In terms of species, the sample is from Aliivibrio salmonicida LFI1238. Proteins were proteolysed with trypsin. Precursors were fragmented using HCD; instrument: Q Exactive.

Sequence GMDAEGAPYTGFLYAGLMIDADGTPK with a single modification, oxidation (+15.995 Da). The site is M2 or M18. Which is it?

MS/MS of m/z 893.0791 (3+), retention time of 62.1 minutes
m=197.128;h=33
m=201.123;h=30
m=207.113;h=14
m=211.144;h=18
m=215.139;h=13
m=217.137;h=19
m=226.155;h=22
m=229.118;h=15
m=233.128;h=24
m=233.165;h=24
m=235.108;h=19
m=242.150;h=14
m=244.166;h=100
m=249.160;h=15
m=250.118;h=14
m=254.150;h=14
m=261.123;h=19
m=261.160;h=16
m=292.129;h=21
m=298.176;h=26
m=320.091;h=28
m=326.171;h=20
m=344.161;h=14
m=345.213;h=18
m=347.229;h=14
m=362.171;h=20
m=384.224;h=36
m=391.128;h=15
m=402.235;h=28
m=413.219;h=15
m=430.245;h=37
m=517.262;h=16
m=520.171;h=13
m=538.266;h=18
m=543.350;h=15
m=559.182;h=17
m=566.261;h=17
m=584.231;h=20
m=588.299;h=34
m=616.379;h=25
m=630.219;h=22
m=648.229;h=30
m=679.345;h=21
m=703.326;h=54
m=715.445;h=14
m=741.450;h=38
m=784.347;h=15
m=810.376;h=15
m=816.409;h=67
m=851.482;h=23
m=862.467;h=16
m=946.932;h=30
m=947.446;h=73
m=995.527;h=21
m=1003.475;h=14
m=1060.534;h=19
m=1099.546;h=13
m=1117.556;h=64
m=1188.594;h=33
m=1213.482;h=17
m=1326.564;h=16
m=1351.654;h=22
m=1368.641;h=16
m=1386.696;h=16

Modified at M2: GM[+15.9949]DAEGAPYTGFLYAGLMIDADGTPK. ion(s): y9 at 947.446, y11 at 1117.556 and y12 at 1188.594 | fits: M2 | does not fit: M18.

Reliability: very high, 99%
Marked peaks: {"ID-CO internal": 201.123, "YA-CO internal": 207.113, "y2-H2O": 226.155, "ID internal": 229.118, "PY-CO internal": 233.128, "FL-CO internal": 233.165, "YA internal": 235.108, "AGL internal": 242.150, "y2": 244.166, "PY internal": 261.123, "FL internal": 261.160, "YAG internal": 292.129, "b3": 320.091, "PYT-H2O internal": 344.161, "y3": 345.213, "PYT internal": 362.171, "y4-H2O": 384.224, "b4": 391.128, "y4": 402.235, "y5": 517.262, "b5": 520.171, "b6-H2O": 559.182, "PYTGF internal": 566.261, "b7-CH4SO": 584.231, "y6": 588.299, "b7-H2O": 630.219, "b7": 648.229, "PYTGFL internal": 679.345, "y7": 703.326, "y8": 816.409, "y9": 947.446, "y10": 1060.534, "y11-H2O": 1099.546, "y11": 1117.556, "y12": 1188.594, "b12": 1213.482, "b13": 1326.564, "y13": 1351.654}